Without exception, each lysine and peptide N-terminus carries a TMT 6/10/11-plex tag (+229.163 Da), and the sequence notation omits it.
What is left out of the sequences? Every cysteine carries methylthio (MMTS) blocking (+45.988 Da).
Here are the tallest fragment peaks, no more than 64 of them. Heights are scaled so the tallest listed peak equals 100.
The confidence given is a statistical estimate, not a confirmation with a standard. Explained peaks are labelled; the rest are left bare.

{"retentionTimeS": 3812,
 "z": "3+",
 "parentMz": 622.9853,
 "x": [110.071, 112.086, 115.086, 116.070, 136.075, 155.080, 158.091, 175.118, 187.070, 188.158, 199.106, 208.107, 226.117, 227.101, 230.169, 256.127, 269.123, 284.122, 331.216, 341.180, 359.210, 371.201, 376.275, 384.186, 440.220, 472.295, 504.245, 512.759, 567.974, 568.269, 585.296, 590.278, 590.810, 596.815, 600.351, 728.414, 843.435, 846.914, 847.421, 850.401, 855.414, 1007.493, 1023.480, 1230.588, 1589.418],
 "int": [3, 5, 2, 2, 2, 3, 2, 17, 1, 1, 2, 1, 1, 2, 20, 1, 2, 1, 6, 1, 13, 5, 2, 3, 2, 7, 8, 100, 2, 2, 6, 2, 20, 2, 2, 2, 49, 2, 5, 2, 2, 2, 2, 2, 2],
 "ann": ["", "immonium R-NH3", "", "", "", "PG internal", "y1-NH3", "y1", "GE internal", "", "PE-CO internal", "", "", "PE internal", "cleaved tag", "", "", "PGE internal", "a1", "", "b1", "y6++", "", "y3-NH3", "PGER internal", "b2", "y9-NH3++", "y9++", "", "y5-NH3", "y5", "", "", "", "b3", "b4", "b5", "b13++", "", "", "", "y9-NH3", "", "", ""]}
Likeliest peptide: ELQQDPGERPSPER (0.99)
Mods: only the fixed ones
Molecular formula: C75[13C]4H128N23[15N]O28
Bonds covered: 8 of 13
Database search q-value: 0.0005
Protein: Serine/threonine-protein phosphatase 4 regulatory subunit 1 (Ppp4r1, Q8VI02)
Location: 468-481
Neutral mass: 1865.934 Da

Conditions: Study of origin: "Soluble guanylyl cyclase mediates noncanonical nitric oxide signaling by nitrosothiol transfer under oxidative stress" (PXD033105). The study's record names Mus musculus and Rattus norvegicus. Digestion was done with trypsin. Which instrument? Q Exactive HF.